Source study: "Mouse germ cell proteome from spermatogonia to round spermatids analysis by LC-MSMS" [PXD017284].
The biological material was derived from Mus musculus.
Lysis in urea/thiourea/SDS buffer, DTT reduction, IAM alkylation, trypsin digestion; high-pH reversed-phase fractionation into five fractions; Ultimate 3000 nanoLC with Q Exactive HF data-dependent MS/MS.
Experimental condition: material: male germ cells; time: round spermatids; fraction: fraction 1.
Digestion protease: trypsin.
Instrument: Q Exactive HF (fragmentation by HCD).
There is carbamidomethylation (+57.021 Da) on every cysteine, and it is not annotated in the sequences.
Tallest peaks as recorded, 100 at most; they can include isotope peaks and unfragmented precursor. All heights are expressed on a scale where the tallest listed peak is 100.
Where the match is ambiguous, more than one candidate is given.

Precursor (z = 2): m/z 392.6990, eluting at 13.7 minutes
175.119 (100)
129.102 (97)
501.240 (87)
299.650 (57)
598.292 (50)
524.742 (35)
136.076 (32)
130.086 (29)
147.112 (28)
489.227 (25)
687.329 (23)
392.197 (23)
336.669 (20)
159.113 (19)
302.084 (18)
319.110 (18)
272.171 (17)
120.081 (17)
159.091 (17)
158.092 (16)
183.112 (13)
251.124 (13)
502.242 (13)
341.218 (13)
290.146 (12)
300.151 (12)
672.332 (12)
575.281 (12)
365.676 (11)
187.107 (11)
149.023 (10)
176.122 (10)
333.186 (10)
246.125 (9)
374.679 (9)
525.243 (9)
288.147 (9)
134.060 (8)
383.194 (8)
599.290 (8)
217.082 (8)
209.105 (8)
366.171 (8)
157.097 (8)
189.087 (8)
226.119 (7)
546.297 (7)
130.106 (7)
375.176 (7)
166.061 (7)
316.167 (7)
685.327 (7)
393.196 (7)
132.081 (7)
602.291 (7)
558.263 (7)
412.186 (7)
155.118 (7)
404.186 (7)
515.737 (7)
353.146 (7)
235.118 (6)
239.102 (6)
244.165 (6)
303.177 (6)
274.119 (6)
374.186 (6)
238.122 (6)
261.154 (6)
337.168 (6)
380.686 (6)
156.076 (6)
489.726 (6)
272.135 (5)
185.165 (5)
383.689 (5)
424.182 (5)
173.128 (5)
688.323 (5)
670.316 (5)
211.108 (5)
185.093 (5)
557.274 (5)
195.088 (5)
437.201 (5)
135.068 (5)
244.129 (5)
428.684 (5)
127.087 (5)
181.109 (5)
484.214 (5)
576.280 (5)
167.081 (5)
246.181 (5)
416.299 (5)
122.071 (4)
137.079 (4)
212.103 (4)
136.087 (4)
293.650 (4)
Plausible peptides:
1. VSPPNDR, probability 0.99
Modifications: none | Calculated mass: 783.3875 Da | Mass error: -5.2 ppm | Share of listed intensity explained: 34% | From protein: Cytoplasmic dynein 2 heavy chain 1 (Dync2h1, Q45VK7) | Species: Mus musculus | Residues the ladder does not order: none
Annotation: 175.119 -> y1 | 290.146 -> y2 | 404.186 -> y3 | 501.240 -> y4 | 251.124 -> y4++ | 598.292 -> y5 | 299.650 -> y5++ | 685.327 -> y6 | 187.107 -> b2 | 158.092 -> y1-NH3 | 272.135 -> y2-H2O | 484.214 -> y4-NH3 | 159.113 -> a2 | 383.689 -> prec-H2O++ | 424.182 -> internal PPND | 176.122 -> y1 isotope | 300.151 -> y5++ isotope | 502.242 -> y4 isotope | 599.290 -> y5 isotope